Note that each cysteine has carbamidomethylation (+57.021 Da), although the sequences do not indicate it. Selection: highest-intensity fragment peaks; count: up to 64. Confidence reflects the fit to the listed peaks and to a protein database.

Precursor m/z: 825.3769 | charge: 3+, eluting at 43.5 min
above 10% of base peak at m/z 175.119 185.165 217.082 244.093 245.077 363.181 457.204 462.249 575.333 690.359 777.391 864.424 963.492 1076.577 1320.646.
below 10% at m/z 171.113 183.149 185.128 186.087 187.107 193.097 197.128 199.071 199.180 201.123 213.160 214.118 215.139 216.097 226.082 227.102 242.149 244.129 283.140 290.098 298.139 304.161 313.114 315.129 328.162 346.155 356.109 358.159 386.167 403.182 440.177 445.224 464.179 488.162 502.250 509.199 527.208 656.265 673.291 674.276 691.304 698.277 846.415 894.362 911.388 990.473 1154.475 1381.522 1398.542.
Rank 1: AAANESFGYNEDEIVSSDIVGMR
Estimated confidence: 0.99
Modifications: none
Precursor error: +0.9 ppm
Explained intensity: 87%
Backbone bonds with an ion: 15 of 22
Protein: Glyceraldehyde-3-phosphate dehydrogenase (gap, C7GDN3)
Protein positions: 267-289
Species: Roseburia intestinalis
Neutral mass: 2473.109 Da
Order not shown by the fragments: S6-F7, G8-Y9, N10-E11, D12-E13, G21-M22
Labelled peaks: 175.119 y1 | 185.165 internal IV-CO | 186.087 internal AN | 187.107 internal VS | 199.071 internal ES-H2O | 213.160 internal IV | 214.118 b3 | 216.097 internal NE-CO | 217.082 internal ES | 226.082 internal NE-H2O | 244.093 internal NE | 245.077 internal ED | 290.098 internal SSD | 315.129 internal ANE | 328.162 b4 | 346.155 y3-NH3 | 358.159 internal DEI | 363.181 y3 | 386.167 internal AANE | 403.182 internal SSDI | 440.177 b5-NH3 | 445.224 y4-NH3 | 457.204 b5 | 462.249 y4 | 464.179 internal GYNE | 488.162 internal NEDE | 527.208 b6-NH3 | 575.333 y5 | 673.291 b7-H2O | 674.276 b7-NH3 | 690.359 y6 | 691.304 b7 | 777.391 y7 | 846.415 y8-H2O | 864.424 y8 | 894.362 b9-NH3 | 911.388 b9 | 963.492 y9 | 1076.577 y10 | 1154.475 b11 | 1320.646 y12 | 1381.522 b13-NH3 | 1398.542 b13

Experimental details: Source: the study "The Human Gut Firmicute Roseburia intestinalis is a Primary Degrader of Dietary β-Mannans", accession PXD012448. The biological source of the sample is Roseburia intestinalis L1-82. Enzyme used for proteolysis: trypsin. The spectra come from Q Exactive, and fragmentation was by HCD.